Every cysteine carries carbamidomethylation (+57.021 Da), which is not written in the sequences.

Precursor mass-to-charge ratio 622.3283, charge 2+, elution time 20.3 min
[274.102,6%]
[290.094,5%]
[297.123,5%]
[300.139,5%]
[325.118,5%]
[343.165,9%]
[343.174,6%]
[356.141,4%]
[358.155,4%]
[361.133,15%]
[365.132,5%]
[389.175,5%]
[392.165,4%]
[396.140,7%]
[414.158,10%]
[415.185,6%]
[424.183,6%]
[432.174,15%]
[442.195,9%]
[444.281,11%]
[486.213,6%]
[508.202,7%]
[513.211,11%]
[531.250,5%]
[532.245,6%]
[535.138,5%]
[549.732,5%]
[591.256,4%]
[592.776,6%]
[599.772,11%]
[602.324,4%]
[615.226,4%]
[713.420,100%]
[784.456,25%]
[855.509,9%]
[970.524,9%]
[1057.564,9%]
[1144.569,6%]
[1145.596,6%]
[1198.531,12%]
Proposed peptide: VSSDAAPATPVTK
Conf.: confident
Theoretical neutral mass: 1242.6456 Da
Error: -2.8 ppm
Share of listed intensity explained: 52%
Species: Caulobacter vibrioides
Precursor neutral mass: 1242.642 Da
Stretches of unproven order: P7-T9, P10-K13
Peaks accounted for: 713.42 y7; 784.46 y8; 361.13 internal SSDA; 444.28 y4; 855.51 y9; 970.52 y10; 1057.56 y11; 442.20 b5-H2O; 1144.57 y12; 274.10 internal SDA; 531.25 b6

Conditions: The sample derives from Caulobacter vibrioides NA1000. Recorded for this sample: strain: NA1000; material: whole cells. Proteins were digested with trypsin. Instrument used: timsTOF Pro.